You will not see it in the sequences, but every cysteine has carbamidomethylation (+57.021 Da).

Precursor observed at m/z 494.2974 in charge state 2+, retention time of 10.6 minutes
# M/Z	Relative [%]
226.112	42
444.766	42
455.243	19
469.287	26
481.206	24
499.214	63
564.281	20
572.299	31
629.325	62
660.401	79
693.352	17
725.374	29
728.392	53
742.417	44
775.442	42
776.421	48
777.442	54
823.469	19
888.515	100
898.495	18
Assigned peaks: 444.766: y8 2+; 660.401: y6; 728.392: b7; 775.442: y7; 823.469: b8-H2O; 888.515: y8
Peptide candidates:
  VIDGTNKIK (98%)
Mods: none
Chemical formula: C43H78N12O14
Calculated mass: 986.5760 Da
Precursor error: +4.3 ppm
Matched intensity: 40%
Bond coverage: 4 of 8
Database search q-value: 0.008
Protein match: Copper-binding protein MbnP-like domain-containing protein (SAMN05444388_102587, A0A1M5JL08)
Position in protein: 220-228
Order not shown by the fragments: G4-K7, I8-K9

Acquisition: The sample material stems from Flavobacterium johnsoniae. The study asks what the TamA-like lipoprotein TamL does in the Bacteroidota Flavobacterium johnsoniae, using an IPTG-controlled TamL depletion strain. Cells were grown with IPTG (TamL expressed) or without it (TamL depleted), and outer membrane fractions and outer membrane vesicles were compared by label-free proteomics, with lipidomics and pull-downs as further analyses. Experimental condition: medium: CYE medium. Enzymatic digestion was performed using trypsin. Recorded on timsTOF Pro.